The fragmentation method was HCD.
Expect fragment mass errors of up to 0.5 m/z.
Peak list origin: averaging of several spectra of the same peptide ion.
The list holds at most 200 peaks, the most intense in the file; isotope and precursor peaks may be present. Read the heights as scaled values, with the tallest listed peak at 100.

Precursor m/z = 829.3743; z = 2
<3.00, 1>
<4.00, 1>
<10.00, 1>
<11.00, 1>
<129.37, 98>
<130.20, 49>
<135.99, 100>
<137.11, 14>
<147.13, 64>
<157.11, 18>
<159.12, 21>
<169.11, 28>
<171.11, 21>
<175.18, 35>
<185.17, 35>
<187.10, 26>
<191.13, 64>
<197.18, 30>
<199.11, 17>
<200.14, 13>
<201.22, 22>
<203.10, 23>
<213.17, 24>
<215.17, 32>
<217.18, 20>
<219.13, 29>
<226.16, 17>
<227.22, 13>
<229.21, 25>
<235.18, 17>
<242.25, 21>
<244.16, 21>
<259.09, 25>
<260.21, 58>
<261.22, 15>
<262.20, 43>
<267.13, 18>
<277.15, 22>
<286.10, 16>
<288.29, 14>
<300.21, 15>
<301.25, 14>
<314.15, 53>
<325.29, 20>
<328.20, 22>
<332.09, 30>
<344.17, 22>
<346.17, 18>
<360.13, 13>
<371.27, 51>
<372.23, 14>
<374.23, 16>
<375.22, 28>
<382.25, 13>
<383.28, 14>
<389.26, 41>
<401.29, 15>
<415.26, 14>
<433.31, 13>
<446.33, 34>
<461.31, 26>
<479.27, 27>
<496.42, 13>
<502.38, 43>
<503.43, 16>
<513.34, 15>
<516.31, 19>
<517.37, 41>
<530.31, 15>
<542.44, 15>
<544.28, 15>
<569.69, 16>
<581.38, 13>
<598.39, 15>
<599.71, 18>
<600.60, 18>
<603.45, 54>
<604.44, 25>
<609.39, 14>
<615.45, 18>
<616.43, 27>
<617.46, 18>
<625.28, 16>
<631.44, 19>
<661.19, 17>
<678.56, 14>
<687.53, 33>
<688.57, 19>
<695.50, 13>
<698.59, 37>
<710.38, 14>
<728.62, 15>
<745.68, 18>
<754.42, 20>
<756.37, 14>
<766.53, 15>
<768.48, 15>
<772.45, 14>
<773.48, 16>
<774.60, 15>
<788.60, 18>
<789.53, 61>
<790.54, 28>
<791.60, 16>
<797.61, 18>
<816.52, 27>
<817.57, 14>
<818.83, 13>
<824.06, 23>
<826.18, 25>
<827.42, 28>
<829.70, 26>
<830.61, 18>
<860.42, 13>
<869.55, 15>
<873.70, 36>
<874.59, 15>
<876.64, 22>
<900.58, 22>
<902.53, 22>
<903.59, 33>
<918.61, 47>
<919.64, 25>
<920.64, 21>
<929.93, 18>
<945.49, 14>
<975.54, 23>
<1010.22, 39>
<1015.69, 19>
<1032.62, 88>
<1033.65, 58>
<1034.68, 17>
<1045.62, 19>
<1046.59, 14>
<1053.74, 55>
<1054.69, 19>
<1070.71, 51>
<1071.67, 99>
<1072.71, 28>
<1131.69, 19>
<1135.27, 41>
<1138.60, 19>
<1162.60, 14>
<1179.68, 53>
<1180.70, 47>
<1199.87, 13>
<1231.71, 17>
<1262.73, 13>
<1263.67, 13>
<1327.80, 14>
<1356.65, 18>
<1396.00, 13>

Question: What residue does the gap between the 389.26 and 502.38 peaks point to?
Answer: The residue mass of leucine or isoleucine (L/I) is 113.08, which matches the gap of 113.12.

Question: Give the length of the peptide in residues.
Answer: Length: 13 residues.

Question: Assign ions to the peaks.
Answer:
y1	147.13
imm(W)	159.12
a2	175.18
b2-H2O	185.17
b2	203.10
y2-H2O	242.25
y2	260.21
b3-H2O	314.15
b3	332.09
y3	389.26
b4	479.27
y4	502.38
y4 isotope	503.43
y5	603.45
y5 isotope	604.44
y11++	728.62
y6	789.53
y6 isotope	790.54
y7-H2O	900.58
y7	918.61
y7 isotope	919.64
y8	1032.62
y8 isotope	1033.65
y9-NH3	1162.60
y9	1179.68
y9 isotope	1180.70

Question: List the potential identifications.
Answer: DSEM[Oxidation]FNEWTLELK (firm, 99%)

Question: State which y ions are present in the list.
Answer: y1, y2, y3, y4, y5, y6, y7, y8, y9 and y11.